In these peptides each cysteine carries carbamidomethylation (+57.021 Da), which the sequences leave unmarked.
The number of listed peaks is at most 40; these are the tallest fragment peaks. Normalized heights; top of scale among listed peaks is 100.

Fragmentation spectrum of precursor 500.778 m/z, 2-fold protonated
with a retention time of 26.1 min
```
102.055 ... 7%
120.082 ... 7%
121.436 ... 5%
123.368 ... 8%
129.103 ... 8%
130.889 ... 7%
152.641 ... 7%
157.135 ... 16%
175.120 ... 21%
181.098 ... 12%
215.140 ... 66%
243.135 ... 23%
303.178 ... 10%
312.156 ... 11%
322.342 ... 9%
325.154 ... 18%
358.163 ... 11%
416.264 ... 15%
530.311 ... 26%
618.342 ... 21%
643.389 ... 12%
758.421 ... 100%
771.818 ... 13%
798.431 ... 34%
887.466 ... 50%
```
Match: LES[+27.9949]LNIQR (confidence 0.90)
PTMs: formylation on S3 | Calculated mass: 999.5349 Da | Protein's organism: Homo sapiens | Order not shown by the fragments: none
Ions assigned:
102.06: Imm-E
175.12: y1
215.14: a2
243.14: b2
303.18: y2
358.16: b3
416.26: y3
530.31: y4
643.39: y5
758.42: y6
887.47: y7

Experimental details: Species in the dataset: Porphyromonas gingivalis and Homo sapiens. Experimental condition: extract: in-gel tryptic digest. The sample was digested using trypsin. The spectra come from Orbitrap Fusion Lumos, and fragmentation was by HCD.